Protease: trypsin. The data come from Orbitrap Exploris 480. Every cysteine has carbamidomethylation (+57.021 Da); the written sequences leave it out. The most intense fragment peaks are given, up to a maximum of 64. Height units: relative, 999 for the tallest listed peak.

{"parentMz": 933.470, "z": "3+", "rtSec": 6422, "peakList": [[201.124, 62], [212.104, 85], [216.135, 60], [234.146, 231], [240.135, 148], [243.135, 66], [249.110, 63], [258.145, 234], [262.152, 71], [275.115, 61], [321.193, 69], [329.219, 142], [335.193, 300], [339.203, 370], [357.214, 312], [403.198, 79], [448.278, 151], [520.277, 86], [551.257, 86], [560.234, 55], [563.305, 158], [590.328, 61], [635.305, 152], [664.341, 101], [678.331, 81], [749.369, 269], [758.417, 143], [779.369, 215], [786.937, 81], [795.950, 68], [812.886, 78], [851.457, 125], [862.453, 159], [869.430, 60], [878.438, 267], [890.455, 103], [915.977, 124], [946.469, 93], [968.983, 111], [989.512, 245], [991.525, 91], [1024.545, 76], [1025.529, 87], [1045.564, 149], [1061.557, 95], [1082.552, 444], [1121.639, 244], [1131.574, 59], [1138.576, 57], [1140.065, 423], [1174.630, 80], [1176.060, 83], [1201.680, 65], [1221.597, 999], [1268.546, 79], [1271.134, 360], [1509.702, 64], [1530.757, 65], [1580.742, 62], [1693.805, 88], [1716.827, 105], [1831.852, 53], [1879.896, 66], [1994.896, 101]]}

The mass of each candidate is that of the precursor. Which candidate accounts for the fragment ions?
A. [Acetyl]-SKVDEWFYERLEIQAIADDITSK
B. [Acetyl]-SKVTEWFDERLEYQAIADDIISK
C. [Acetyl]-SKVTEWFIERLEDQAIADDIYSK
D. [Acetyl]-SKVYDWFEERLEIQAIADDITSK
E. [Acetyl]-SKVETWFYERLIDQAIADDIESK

D

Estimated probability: 95%
Explained peaks: y2-H2O 216.135 | y2 234.146 | b2-H2O 240.135 | int. LE 243.135 | b2 258.145 | a3 329.219 | y3 335.193 | b3-H2O 339.203 | b3 357.214 | y4 448.278 | b4 520.277 | y5 563.305 | b5 635.305 | y6 678.331 | y7 749.369 | y14++ 786.937 | b12++ 812.886 | y15++ 851.457 | y8 862.453 | b13++ 869.430 | y22+++ 890.455 | y16++ 915.977 | b15++ 968.983 | y17++ 989.512 | b16++ 1025.529 | y10 1061.557 | y18++ 1082.552 | y19++ 1140.065 | y11 1174.630 | b19++ 1176.060 | y20++ 1221.597 | y21++ 1271.134